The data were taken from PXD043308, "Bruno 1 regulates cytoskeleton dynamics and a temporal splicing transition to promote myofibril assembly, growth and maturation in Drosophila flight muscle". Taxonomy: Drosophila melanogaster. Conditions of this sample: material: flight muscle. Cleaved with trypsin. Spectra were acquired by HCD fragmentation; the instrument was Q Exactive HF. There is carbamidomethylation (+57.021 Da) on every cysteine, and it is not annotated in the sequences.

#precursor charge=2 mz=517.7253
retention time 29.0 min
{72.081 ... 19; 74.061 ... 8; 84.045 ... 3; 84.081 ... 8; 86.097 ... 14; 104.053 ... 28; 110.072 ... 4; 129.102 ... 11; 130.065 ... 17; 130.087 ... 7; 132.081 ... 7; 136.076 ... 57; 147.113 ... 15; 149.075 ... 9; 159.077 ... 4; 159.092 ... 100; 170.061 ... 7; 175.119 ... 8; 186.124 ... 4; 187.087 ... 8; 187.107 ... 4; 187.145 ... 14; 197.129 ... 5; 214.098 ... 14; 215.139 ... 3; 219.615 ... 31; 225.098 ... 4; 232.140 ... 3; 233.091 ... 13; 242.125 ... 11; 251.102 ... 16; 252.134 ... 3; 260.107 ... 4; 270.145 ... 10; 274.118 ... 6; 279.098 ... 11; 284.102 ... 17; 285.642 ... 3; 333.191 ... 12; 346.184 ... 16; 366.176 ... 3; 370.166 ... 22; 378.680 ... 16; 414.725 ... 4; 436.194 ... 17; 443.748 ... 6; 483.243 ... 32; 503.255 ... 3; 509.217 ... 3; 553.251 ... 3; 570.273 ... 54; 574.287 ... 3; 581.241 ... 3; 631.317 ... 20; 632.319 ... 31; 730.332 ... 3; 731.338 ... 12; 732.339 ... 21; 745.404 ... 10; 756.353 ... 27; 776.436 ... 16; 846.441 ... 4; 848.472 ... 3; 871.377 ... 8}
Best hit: YDWSHNGR
Reliability: 99%
Modifications: none
Share of listed intensity explained: 49%
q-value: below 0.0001
Protein match: Terribly reduced optic lobes, isoform BD (trol, A0ACD4DAU3)
Measured neutral mass: 1033.436 Da
Peak identities:
y1+	175.119
y2+	232.140
y3+	346.184
y4+	483.243
y4++	242.125
y5+	570.273
y5++	285.642
y6+	756.353
y6++	378.680
y7+	871.377
y7++	436.194
b2+	279.098
y5-NH3+	553.251
y6-NH3++	370.166
a2+	251.102
precursor-NH3++	509.217
SH internal	225.098
WS internal	274.118
immonium H	110.072
immonium Y	136.076
immonium W	159.092